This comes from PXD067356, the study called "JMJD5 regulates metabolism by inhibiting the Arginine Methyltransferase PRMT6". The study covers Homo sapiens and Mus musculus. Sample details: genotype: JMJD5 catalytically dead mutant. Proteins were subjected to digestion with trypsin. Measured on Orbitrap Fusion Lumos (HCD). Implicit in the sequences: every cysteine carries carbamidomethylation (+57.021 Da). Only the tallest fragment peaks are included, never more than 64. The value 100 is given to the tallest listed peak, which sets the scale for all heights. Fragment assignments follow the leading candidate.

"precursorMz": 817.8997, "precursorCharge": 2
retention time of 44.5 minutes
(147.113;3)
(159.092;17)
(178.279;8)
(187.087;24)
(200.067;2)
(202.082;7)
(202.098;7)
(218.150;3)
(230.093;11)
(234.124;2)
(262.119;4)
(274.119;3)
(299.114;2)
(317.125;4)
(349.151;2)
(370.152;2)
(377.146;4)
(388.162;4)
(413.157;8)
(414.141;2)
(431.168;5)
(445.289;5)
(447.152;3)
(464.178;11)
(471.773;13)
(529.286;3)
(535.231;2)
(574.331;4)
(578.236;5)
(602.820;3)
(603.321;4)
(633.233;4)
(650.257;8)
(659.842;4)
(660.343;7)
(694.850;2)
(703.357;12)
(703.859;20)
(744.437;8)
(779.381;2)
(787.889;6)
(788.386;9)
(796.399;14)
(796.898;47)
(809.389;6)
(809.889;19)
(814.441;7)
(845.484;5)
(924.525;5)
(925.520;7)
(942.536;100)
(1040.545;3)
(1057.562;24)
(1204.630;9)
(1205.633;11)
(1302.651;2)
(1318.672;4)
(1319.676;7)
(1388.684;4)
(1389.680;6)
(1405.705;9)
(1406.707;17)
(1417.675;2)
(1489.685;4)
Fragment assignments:
y1 +K: 147.113
y2 +A: 218.150
y4 +RA: 445.289
y5 +E: 574.331
y7 +GL: 744.437
y8 +T: 845.484
y9 +P: 942.536
y9^2: 471.773
y10 +D: 1057.562
y10^2: 529.286
y11 +F: 1204.630
y11^2: 602.820
y12 +N: 1318.672
y12^2: 659.842
y13 +S: 1405.705
y13^2: 703.357
b1 +(carb)-W: 230.093
b2 +S: 317.125
b3 +N: 431.168
b4 +F: 578.236
y9-H2O: 924.525
y10-NH3: 1040.545
y13-NH3: 1388.684
y13-NH3^2: 694.850
b2-H2O: 299.114
b3-H2O: 413.157
b3-NH3: 414.141
a1: 202.098
parent-NH3^2: 809.389
int SN: 202.082
int NF-CO: 234.124
int NF: 262.119
int SNF: 349.151
int NFD: 377.146
int SNFD: 464.178
W immonium: 159.092
y11^2 M+1: 603.321
y13^2 M+1: 703.859
y11 M+1: 1205.633
y13-NH3 M+1: 1389.680
Best match: (carb)-WSNFDPTGLERAAK - very likely, 85%
Mods: carbamylation on the N-terminus
Formula: C72H107N21O23
Monoisotopic mass: 1633.7849 Da
Precursor error: -0.0 ppm
Explained intensity: 63%
Cleavages seen: 11 of 13
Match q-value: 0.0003